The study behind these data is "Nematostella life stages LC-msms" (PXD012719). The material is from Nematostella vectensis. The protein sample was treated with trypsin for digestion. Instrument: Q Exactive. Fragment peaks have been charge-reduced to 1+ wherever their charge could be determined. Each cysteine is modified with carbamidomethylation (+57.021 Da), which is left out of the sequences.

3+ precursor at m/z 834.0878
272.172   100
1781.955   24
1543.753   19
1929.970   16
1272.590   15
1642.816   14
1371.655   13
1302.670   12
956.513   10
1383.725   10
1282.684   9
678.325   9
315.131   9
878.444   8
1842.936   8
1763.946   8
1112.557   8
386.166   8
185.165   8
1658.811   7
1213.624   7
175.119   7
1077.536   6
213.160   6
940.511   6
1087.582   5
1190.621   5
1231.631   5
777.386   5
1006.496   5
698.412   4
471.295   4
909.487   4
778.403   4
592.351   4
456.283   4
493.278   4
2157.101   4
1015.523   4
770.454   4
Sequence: DAQAFGEPPNLAVLAQTVSAMNAGK [high]
Mods: none; Chemical formula: C108H174N30O36S; Calculated monoisotopic mass: 2499.2428 Da; Precursor error: -0.5 ppm; Bonds covered: 9 of 24; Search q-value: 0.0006; Protein: Uncharacterized protein (NEMVEDRAFT_v1g204606, A7RZU7); Protein positions: 246-270; Neutral mass: 2499.242 Da; Residues whose order the peaks leave open: D1-Q3, F5-E7, P8-V13, S19-K25
Ion assignments:
y18	1781.955
y7	678.325
b3	315.131
y9	878.444
y18-18	1763.946
b4	386.166
y11	1077.536
y12	1190.621
y8	777.386
y10	1006.496
internal-PPNLA	493.278